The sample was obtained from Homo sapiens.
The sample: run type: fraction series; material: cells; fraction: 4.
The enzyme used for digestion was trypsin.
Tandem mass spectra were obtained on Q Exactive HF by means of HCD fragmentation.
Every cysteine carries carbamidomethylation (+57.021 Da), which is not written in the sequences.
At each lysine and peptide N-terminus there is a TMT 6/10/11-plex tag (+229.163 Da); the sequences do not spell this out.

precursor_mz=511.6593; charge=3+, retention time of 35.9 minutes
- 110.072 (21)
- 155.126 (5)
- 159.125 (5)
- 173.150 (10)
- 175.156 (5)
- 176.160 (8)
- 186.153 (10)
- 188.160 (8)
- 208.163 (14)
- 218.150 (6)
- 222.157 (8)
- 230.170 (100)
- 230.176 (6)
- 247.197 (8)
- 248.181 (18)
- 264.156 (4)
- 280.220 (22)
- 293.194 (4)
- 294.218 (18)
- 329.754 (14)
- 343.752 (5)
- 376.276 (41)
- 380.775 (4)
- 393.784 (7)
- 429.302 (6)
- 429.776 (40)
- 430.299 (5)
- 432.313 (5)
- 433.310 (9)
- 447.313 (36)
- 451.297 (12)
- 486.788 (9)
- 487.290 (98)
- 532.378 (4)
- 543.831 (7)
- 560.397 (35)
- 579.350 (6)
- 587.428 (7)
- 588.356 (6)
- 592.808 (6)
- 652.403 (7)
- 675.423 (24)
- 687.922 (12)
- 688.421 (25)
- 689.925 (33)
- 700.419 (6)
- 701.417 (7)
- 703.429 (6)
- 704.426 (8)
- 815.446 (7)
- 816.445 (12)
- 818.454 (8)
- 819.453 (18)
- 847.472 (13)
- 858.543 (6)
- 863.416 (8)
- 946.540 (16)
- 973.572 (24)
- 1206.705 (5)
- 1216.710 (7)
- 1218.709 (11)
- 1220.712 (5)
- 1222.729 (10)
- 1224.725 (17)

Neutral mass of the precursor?
(m/z − 1.00728) × 3 = 1531.956 Da.

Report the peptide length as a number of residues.
8 residues.

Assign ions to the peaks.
{"tag ion": 230.170, "b5++": 487.290, "y1": 376.276, "b4++": 429.776, "y2": 447.313, "y3": 560.397, "b5": 973.572, "y4": 675.423, "b1++": 294.218, "y7": 946.540, "y6": 847.472, "b1": 587.428, "b6++": 543.831, "y2-H2O": 429.302, "b4": 858.543, "b7++": 579.350, "b2++": 343.752, "y5+++": 264.156}

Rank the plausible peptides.
KVGDDIAK (confidence 99%)